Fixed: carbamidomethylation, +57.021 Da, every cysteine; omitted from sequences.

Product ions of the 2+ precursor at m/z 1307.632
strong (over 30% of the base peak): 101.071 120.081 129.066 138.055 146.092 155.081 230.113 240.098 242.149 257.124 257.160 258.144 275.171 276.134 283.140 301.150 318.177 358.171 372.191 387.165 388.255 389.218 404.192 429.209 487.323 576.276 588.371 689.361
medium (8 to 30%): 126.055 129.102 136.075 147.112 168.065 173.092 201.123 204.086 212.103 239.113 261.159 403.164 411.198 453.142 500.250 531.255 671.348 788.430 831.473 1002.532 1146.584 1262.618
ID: ATQQFLVYCEIDGSGNGWTVLQK (0.99)
Elemental formula: C116H176N30O37S; Monoisotopic mass: 2613.2533 Da; Matched intensity: 75%; Cleavages seen: 14 of 22; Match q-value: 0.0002; Protein match: Fibrinogen gamma chain (Fgg, P02680)
Fragment ions:
mz,ion
101.071,imm Q
120.081,imm F
129.102,y1-18
136.075,imm Y
147.112,y1
155.081,b2-18
173.092,b2
201.123,internal TV
212.103,internal TQ-18
230.113,internal TQ
242.149,internal LQ
257.124,internal QQ
257.160,y2-18
258.144,y2-17
261.159,internal FL
275.171,y2
276.134,internal QF
283.140,b3-18
301.150,b3
358.171,internal TQQ
388.255,y3
389.218,internal QFL
403.164,internal CEI
404.192,internal QQF
411.198,b4-18
429.209,b4
453.142,internal YCE
487.323,y4
576.276,b5
588.371,y5
671.348,b6-18
689.361,b6
788.430,b7
831.473,y7
1002.532,y9
1146.584,y11

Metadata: Source species: Rattus norvegicus. The protease here was trypsin.